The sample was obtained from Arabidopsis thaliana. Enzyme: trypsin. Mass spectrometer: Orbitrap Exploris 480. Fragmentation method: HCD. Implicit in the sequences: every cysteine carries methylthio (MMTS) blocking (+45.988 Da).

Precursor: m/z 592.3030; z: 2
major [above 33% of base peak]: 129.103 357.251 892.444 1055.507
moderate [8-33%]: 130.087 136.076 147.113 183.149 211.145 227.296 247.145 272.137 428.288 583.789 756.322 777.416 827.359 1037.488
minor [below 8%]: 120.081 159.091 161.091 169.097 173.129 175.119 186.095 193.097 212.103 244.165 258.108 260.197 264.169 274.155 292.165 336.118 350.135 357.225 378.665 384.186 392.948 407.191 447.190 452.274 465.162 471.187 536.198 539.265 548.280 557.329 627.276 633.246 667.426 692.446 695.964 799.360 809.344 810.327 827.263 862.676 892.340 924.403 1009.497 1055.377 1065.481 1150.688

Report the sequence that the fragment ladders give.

Precursor m/z 592.3030 at 2+ works out to 1182.591 Da neutral mass.

Series: y; read from: C-terminus; start: water plus a proton (19.018):
y1 147.113: +128.095 = K
y2 260.197: +113.084 = L/I
y3 357.251: +97.054 = P
y4 428.288: +71.037 = A
y5 557.329: +129.041 = E
y7 777.416: +220.087 = a gap that may be G + Y (this step gives no order)
y8 892.444: +115.028 = D
y9 1055.507: +163.063 = Y
Remaining mass between the last y ion and MH+: 128.09 = K

Starting from a proton (1.007), the b series reads from the N-terminus:
b2 292.165: +291.158 = a gap that may be K + Y (this step gives no order)
b3 407.191: +115.026 = D
b5 627.276: +220.085 = a gap that may be G + Y (this step gives no order)
b6 756.322: +129.046 = E
b7 827.359: +71.037 = A
b8 924.403: +97.044 = P
b9 1037.488: +113.085 = L/I
The gap from the last b ion to the whole peptide (MH+, less water) is 128.10, which corresponds to K

Partial sequence: KYD[220.085 Da]EAPLK. Each L may be isoleucine.

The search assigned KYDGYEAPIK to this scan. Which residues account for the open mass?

Gap 220.085 -> GY (220.085)
The whole peptide comes to 1182.592 Da, against 1182.591 measured.

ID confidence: 99%
Fragment annotation: 129.10 = y1-H2O, 130.09 = y1-NH3, 136.08 = immonium Y, 147.11 = y1, 169.10 = AP internal, 183.15 = PI-CO internal, 211.15 = PI internal, 260.20 = y2, 264.17 = a2, 274.16 = b2-H2O, 292.17 = b2, 336.12 = YDG internal, 350.14 = GYE internal, 357.25 = y3, 378.67 = b6++, 407.19 = b3, 428.29 = y4, 447.19 = b4-NH3, 465.16 = DGYE internal, 557.33 = y5, 583.79 = prec-NH3++, 627.28 = b5, 756.32 = b6, 777.42 = y7, 799.36 = a7, 809.34 = b7-H2O, 810.33 = b7-NH3, 827.36 = b7, 892.44 = y8, 924.40 = b8, 1009.50 = a9, 1037.49 = b9, 1055.51 = y9